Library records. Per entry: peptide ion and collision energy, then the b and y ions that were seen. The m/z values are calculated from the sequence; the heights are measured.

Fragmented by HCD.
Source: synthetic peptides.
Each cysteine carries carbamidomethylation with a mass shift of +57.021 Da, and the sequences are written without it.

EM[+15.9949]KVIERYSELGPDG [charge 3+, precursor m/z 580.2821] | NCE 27
191.066 = 50 y2; 277.085 = 90 b2; 288.119 = 699 y3; 345.140 = 340 y4; 405.180 = 20 b3;
458.225 = 50 y5; 504.249 = 40 b4; 533.273 = 20 b8 2+; 576.790 = 50 b9 2+; 617.333 = 20 b5;
618.299 = 90 y11 2+; 641.311 = 400 b10 2+; 667.833 = 30 y12 2+; 697.853 = 320 b11 2+; 726.364 = 999 b12 2+;
832.403 = 70 b14 2+; 1281.614 = 30 b10

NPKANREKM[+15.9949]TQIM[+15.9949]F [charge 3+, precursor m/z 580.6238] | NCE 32
166.086 = 779 y1; 212.103 = 117 b2; 313.122 = 999 y2; 340.198 = 91 b3; 411.235 = 91 b4;
426.206 = 143 y3; 543.280 = 156 b9 2+; 593.803 = 156 b10 2+; 657.833 = 804 b11 2+; 714.375 = 714 b12 2+;
764.884 = 298 y12 2+; 787.893 = 221 b13 2+; 810.422 = 78 b7; 813.411 = 156 y13 2+; 938.517 = 52 b8

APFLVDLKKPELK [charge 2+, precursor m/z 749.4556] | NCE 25
147.113 = 160 y1; 169.097 = 200 b2; 260.197 = 450 y2; 316.166 = 500 b3; 429.250 = 659 b4;
486.292 = 719 y4; 528.318 = 549 b5; 535.334 = 120 y9 2+; 591.876 = 390 y10 2+; 614.387 = 609 y5;
643.345 = 490 b6; 665.411 = 509 y11 2+; 676.403 = 579 b12 2+; 713.937 = 669 y12 2+; 742.482 = 629 y6;
756.429 = 350 b7; 855.566 = 480 y7; 884.524 = 210 b8; 970.593 = 999 y8; 1012.619 = 340 b9;
1069.662 = 829 y9; 1182.746 = 200 y10; 1238.714 = 490 b11; 1329.814 = 250 y11

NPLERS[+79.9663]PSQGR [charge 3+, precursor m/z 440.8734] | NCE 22
175.119 = 86 y1; 212.103 = 143 b2; 232.140 = 86 y2; 272.646 = 114 y5 2+; 325.187 = 143 b3;
360.199 = 314 y3; 389.168 = 200 b6 2+; 434.195 = 228 y7 2+; 447.231 = 86 y4; 498.717 = 742 y8 2+;
544.284 = 428 y5; 555.259 = 999 y9 2+; 603.785 = 457 y10 2+

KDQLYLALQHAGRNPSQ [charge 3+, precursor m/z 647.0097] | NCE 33
147.076 = 975 y1; 234.108 = 119 y2; 244.129 = 321 b2; 324.671 = 12 b5 2+; 331.161 = 309 y3;
372.188 = 107 b3; 381.213 = 36 b6 2+; 416.732 = 59 b7 2+; 433.715 = 773 y8 2+; 445.204 = 48 y4;
473.274 = 36 b8 2+; 485.272 = 131 b4; 497.744 = 59 y9 2+; 554.286 = 107 y10 2+; 589.805 = 155 y11 2+;
601.305 = 71 y5; 605.833 = 95 b10 2+; 641.351 = 333 b11 2+; 646.347 = 155 y12 2+; 648.335 = 178 b5;
658.327 = 725 y6; 727.879 = 238 y13 2+; 729.364 = 999 y7; 747.912 = 24 b13 2+; 761.419 = 167 b6;
784.421 = 131 y14 2+; 804.934 = 83 b14 2+; 832.456 = 321 b7; 848.450 = 119 y15 2+; 866.423 = 702 y8;
896.976 = 36 b16 2+; 905.963 = 167 y16 2+; 945.540 = 155 b8; 994.481 = 202 y9; 1073.599 = 131 b9;
1107.565 = 107 y10; 1178.603 = 107 y11; 1291.687 = 36 y12

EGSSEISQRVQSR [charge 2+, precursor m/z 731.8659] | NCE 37
175.119 = 506 y1; 187.071 = 155 b2; 262.151 = 183 y2; 274.103 = 113 b3; 361.135 = 113 b4;
387.222 = 70 y6 2+; 390.210 = 267 y3; 430.738 = 98 y7 2+; 487.281 = 591 y8 2+; 489.278 = 352 y4;
490.178 = 211 b5; 551.802 = 70 y9 2+; 595.318 = 113 y10 2+; 603.262 = 28 b6; 638.834 = 84 y11 2+;
645.379 = 28 y5; 667.345 = 999 y12 2+; 860.470 = 70 y7; 974.454 = 98 b9; 1073.522 = 56 b10;
1201.581 = 84 b11; 1288.613 = 113 b12

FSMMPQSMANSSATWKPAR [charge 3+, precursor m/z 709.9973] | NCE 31
175.119 = 110 y1; 235.108 = 220 b2; 246.156 = 20 y2; 329.195 = 20 y5 2+; 343.209 = 519 y3;
366.148 = 320 b3; 379.719 = 10 y6 2+; 415.238 = 20 y7 2+; 471.304 = 180 y4; 502.270 = 30 y9 2+;
559.291 = 50 y10 2+; 594.810 = 90 y11 2+; 657.383 = 120 y5; 660.330 = 70 y12 2+; 703.846 = 210 y13 2+;
758.431 = 140 y6; 767.875 = 110 y14 2+; 816.402 = 999 y15 2+; 829.468 = 110 y7; 881.922 = 60 y16 2+;
916.500 = 120 y8; 947.442 = 20 y17 2+; 990.958 = 10 y18 2+; 1003.532 = 150 y9; 1117.575 = 200 y10;
1188.612 = 180 y11; 1319.652 = 90 y12; 1406.685 = 260 y13; 1534.743 = 30 y14